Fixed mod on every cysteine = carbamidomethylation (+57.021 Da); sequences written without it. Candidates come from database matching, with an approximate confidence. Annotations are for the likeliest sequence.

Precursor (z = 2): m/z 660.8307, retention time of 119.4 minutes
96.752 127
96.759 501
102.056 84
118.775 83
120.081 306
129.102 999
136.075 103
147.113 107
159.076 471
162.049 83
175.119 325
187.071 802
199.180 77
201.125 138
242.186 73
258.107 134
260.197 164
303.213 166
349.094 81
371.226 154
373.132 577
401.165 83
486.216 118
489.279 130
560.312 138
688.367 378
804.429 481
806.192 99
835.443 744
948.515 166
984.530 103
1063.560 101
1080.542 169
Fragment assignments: 102.056 [imm E], 120.081 [imm F], 159.076 [a(2)], 175.119 [y(1)], 187.071 [b(2)], 258.107 [b(3)], 303.213 [y(2)], 373.132 [b(4)], 486.216 [b(5)], 489.279 [y(4)], 560.312 [y(5)], 688.367 [y(6)], 835.443 [y(7)], 948.515 [y(8)], 1063.560 [y(9)]
Peptide call: DAADLFQAGEKR
Match probability: 0.99
Other candidates: -
PTMs: none; Precursor error: -0.1 ppm; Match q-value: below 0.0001

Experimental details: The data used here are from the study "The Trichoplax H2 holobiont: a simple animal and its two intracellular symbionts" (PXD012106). In terms of species, the sample is from Trichoplax sp. H2. Sample conditions: material: whole animals. The peptides come from proteins digested with trypsin. Recorded with HCD fragmentation (instrument: Q Exactive).